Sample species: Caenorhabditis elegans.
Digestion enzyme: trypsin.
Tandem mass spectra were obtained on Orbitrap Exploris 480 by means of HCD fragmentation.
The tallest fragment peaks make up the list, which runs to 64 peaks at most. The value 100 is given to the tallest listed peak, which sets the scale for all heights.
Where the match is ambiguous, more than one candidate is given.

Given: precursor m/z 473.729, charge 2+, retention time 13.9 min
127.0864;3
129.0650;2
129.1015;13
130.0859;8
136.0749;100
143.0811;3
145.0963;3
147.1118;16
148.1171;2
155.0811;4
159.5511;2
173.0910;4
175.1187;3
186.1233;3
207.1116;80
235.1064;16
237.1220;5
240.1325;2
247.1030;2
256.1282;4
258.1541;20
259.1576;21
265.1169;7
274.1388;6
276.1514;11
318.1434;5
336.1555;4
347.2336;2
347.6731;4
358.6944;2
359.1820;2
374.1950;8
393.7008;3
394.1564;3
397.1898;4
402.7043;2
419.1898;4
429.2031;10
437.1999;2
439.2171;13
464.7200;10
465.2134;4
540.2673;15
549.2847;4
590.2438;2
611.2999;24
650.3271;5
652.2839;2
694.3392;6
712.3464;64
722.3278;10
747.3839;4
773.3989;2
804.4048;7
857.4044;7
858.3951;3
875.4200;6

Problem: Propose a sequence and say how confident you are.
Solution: AYTATYEK
Certainty: near certain, 99%

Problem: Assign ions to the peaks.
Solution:
- 129.1015: y_1-18
- 130.0859: y_1-17
- 136.0749: Y immonium
- 145.0963: TA-28 internal
- 147.1118: y_1
- 148.1171: y_1 M+1
- 155.0811: TA-18 internal
- 173.0910: TA internal
- 207.1116: a_2
- 235.1064: b_2
- 237.1220: YT-28 internal
- 256.1282: TAT-18 internal
- 265.1169: YT internal
- 274.1388: TAT internal
- 276.1514: y_2
- 318.1434: b_3-18
- 336.1555: b_3
- 347.6731: y_6-18(2+)
- 394.1564: TYE internal
- 429.2031: y_7-18(2+)
- 437.1999: YTAT internal
- 439.2171: y_3
- 464.7200: prec-18(2+)
- 465.2134: prec-17(2+)
- 540.2673: y_4
- 611.2999: y_5
- 694.3392: y_6-18
- 712.3464: y_6
- 857.4044: y_7-18
- 875.4200: y_7

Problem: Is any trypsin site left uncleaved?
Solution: No site was missed.

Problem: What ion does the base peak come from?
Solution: The peak at m/z 136.0749 belongs to Y immonium, i.e. the immonium ion of tyrosine.

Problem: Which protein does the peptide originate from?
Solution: 26S proteasome non-ATPase regulatory subunit 6 (rpn-7, Q20585), residues 137 to 144.

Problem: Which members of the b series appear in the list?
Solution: b2 and b3.